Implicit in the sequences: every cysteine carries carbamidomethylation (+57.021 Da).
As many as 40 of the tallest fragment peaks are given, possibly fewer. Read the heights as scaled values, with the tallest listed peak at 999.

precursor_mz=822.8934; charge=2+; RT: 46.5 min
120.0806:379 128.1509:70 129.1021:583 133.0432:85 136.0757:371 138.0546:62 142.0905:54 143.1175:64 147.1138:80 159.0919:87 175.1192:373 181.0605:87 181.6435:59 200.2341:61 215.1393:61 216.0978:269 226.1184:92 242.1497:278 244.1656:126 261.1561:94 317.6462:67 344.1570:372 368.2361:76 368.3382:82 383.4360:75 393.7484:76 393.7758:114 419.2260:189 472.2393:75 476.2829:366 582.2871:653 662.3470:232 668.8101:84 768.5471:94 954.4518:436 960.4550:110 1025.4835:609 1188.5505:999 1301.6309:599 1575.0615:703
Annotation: {"175.12": "y1 +R", "476.28": "y4 +TLS", "662.35": "y6 +AD", "954.45": "y8 +YE", "1025.48": "y9 +A", "1188.55": "y10 +Y", "1301.63": "y11 +L", "216.10": "b2 +SQ", "344.16": "b3 +Q", "215.14": "TL internal", "242.15": "QL internal", "136.08": "imm. Y"}
Peptide matches:
1) SQQLYAYEADTLSR (0.99)
Modified residues: none
Molecular formula: C71H109N19O26
Error: -4.2 ppm
Matched intensity: 53%
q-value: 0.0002
Residues the ladder does not order: S1-Q2, Y7-E8, A9-D10, T11-S13

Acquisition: Material from Schistosoma mansoni was analysed. The sample: material: esophageal fragment; time: adult, 45 days after mouse infection. Peptides were produced with trypsin as the protease.